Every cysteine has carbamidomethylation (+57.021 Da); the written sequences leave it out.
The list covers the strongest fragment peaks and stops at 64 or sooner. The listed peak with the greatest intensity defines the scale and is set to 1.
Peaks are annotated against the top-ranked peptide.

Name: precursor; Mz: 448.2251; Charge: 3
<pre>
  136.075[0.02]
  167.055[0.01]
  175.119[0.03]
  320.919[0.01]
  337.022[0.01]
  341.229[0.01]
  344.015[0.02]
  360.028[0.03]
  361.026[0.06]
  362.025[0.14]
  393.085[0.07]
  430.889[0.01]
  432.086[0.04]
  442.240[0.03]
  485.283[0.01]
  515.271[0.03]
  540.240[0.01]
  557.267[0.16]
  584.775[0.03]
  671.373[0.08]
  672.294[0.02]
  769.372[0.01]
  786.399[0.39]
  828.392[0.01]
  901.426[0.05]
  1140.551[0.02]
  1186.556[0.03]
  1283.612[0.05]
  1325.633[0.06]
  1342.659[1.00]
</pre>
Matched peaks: 175.119 y1, 442.240 b4, 515.271 y4, 540.240 b5-17, 557.267 b5, 584.775 b10^2+, 671.373 y5, 672.294 b6, 769.372 y6-17, 786.399 y6, 828.392 b7, 901.426 y7, 1186.556 y10, 1342.659 precursor
Match: RGLDDDRGPWR, 99%
Elemental formula: C56H87N21O18; Error: -0.2 ppm; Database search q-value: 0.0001; Species: Homo sapiens

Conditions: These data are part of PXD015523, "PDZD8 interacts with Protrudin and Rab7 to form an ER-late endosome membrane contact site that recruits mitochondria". Derived from Homo sapiens. Sample details: strain: HCT116; material: cells; treatment: DSP crosslinking; extract: immunoprecipitation, on-bead tryptic digest. Enzymatic digestion was performed using trypsin. The data come from Q Exactive Plus. Fragment peaks have been charge-reduced to 1+ wherever their charge could be determined.